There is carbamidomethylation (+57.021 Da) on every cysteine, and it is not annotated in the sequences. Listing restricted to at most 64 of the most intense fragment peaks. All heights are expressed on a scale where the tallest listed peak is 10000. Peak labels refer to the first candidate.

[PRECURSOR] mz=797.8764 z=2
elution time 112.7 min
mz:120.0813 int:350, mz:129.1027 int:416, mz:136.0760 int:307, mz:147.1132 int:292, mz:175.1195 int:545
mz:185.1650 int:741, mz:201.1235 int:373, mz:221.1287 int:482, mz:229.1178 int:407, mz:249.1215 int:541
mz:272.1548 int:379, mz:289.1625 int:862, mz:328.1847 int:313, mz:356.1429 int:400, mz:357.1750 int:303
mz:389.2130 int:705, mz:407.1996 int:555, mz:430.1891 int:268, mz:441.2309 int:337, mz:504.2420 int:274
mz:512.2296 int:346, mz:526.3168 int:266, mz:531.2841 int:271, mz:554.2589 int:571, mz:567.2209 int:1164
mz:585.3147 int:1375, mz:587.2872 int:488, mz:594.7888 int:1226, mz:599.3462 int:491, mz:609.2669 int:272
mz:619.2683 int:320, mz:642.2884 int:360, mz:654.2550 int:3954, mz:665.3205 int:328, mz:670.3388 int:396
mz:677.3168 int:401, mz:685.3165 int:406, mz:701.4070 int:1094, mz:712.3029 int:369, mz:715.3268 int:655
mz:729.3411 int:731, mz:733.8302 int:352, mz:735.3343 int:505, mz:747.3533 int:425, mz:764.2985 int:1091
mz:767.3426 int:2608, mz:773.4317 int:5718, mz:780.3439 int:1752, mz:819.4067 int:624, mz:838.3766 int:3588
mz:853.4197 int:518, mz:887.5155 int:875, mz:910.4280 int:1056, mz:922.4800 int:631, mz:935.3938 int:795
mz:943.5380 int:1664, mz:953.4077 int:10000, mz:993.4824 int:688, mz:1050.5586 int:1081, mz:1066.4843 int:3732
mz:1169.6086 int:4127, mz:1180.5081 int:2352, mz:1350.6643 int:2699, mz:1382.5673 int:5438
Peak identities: y1 +K 147.11, y3 +ME 407.20, y4 +C 567.22, y5 +S 654.26, y6 +L 767.34, y7 +A 838.38, y8 +D 953.41, y9 +I 1066.48, y12 +DSN 1382.57, b3 +VLD 328.18, y1-H2O 129.10, y8-H2O 935.39, b5-NH3 512.23, a2 185.17, internal LS 201.12, internal LD 229.12, internal LDSN 430.19
Best candidate: VLDSNIDALSCMEK
Match confidence: 0.99
Precursor mass error: +0.3 ppm
Matched intensity: 46%
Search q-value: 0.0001
Protein: DnaJ domain-containing protein (BN1205_067050, V4ZB16)
Precursor neutral mass: 1593.738 Da
Order not fixed by the main ion series: V1-L2, S4-N5, M12-E13

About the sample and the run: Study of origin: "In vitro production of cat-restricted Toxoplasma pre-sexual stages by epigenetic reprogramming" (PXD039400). Species listed for the study: Homo sapiens and Toxoplasma gondii RH. Conditions of this sample: strain: RH AP2XII-1 mAID / AP2XI-2 mAID; material: infected human foreskin fibroblast cells; genotype: AP2XII-1 and AP2XI-2 conditional double knockdown (auxin-inducible degron); treatment: indole-3-acetic acid (AP2 depletion); time: 48 h; medium: DMEM with 10% fetal bovine serum. Digestion of the proteins employed trypsin. Acquisition instrument: Q Exactive HF.